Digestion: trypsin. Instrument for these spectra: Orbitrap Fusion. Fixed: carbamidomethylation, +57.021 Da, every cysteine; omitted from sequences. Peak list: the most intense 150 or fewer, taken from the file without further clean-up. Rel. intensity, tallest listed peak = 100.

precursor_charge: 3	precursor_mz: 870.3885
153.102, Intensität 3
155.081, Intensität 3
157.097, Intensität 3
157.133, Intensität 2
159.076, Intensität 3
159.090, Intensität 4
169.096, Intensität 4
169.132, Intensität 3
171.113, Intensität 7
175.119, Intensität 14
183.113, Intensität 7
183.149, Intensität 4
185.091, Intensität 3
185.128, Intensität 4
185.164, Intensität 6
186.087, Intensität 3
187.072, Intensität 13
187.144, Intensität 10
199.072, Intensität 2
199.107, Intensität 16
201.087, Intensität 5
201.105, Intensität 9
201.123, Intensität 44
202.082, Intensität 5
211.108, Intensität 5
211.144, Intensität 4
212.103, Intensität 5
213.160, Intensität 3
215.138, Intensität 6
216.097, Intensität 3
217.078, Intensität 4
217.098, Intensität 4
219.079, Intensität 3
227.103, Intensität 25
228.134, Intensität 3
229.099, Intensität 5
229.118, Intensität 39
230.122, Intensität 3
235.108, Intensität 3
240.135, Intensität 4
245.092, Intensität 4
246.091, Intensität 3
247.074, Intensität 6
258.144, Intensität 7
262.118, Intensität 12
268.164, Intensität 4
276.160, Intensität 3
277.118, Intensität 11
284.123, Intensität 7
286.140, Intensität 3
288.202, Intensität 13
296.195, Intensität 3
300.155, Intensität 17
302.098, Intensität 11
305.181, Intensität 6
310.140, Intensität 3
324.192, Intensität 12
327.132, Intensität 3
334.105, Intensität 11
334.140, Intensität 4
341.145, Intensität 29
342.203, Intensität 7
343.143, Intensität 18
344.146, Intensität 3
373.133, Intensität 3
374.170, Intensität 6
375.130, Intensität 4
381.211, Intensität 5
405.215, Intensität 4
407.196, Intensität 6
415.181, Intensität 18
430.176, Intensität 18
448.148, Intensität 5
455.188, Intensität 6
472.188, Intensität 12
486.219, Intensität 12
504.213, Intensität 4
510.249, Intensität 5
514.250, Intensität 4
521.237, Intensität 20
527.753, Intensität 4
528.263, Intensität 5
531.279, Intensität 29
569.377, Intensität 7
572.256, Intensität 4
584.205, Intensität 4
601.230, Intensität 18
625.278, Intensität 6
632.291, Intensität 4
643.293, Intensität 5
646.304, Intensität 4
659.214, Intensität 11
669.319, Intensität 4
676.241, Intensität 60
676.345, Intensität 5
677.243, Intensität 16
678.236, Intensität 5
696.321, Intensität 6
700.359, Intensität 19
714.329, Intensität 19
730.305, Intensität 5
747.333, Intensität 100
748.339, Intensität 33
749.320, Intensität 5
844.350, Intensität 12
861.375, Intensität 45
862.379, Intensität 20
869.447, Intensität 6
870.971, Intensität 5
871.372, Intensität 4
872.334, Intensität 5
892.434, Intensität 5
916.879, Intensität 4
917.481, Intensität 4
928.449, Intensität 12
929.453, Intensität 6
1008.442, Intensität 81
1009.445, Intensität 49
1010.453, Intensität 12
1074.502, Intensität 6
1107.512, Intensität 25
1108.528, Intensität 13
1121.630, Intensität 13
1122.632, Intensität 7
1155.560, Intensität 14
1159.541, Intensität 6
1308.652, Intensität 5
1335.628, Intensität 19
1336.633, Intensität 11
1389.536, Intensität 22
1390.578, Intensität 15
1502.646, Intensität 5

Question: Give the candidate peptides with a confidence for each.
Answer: EVLGEDAPMNSMDLVFNPENMEK (confidence 0.99)

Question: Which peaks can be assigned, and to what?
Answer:
  169.096 internal-AP
  171.113 internal-LG
  185.164 internal-VL-CO
  187.072 internal-GE
  199.107 internal-PE-CO
  201.105 internal-PM-CO
  201.123 a2
  202.082 internal-NS
  211.108 b2-H2O
  212.103 internal-NP
  213.160 internal-VL
  219.079 internal-SM
  227.103 internal-PE
  229.099 internal-PM
  229.118 b2
  230.122 b2 iso1
  246.091 internal-MN
  247.074 internal-MD
  258.144 y2-H2O
  262.118 internal-FN
  284.123 internal-DAP
  300.155 internal-LGE
  302.098 internal-GED
  324.192 b3-H2O
  334.105 internal-SMD
  341.145 internal-NPE
  342.203 b3
  343.143 internal-PMN
  344.146 internal-PMN iso1
  373.133 internal-GEDA
  374.170 y6^2
  375.130 internal-ENM
  381.211 b4-H2O
  407.196 y3
  415.181 internal-LGED
  430.176 internal-PMNS
  448.148 internal-NSMD
  455.188 internal-NPEN
  472.188 internal-PENM
  504.213 y4-NH3
  521.237 y4
  528.263 b5
  601.230 internal-PENME
  625.278 b6-H2O
  643.293 b6
  676.241 internal-PMNSMD
  677.243 internal-PMNSMD iso1
  696.321 b7-H2O
  714.329 b7
  730.305 y6-NH3
  747.333 y6
  748.339 y6 iso1
  844.350 y7-NH3
  861.375 y7
  862.379 y7 iso1
  1008.442 y8
  1009.445 y8 iso1
  1010.453 y8 iso2
  1107.512 y9
  1335.628 y11
  1336.633 y11 iso1
  1502.646 b14
Probable second peptide in the scan: TGGPISGHFEATPEGAGVSFATHIVDAEVDPETGK [z=4] - b2 159.076, b3 216.097, y3 305.181, y5 531.279, y6 646.304, y11 1159.541